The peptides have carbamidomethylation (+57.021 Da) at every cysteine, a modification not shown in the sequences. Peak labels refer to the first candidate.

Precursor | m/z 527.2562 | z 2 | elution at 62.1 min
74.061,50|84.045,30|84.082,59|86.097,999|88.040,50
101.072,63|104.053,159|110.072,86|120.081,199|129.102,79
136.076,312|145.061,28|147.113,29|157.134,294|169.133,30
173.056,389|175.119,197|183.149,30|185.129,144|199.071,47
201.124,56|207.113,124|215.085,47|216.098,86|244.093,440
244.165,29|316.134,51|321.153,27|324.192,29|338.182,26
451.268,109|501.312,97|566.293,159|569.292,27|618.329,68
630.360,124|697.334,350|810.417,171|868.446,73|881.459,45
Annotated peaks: 175.12 -> y1 | 338.18 -> y2 | 451.27 -> y3 | 566.29 -> y4 | 697.33 -> y5 | 810.42 -> y6 | 881.46 -> y7 | 173.06 -> b2 | 244.09 -> b3 | 321.15 -> y2-NH3 | 88.04 -> a1 | 145.06 -> a2 | 216.10 -> a3 | 157.13 -> internal-AL-CO | 185.13 -> internal-AL | 86.10 -> immonium L/I | 104.05 -> immonium M | 136.08 -> immonium Y
Leading candidate: DGALMDIYR
Assignment confidence: almost certain
Other contenders: none
Elemental formula: C45H72N12O15S
Mass error: +1.7 ppm
Bonds covered: 7 of 8
Precursor neutral mass: 1052.498 Da

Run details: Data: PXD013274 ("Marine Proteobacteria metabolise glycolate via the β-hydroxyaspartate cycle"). The sample was prepared from Paracoccus denitrificans PD1222. Experimental condition: strain: PD1222; material: cells; time: mid-exponential phase; extract: SDS lysate, tryptic peptides (SP3). The proteins underwent trypsin digestion. Spectra were acquired on Q Exactive.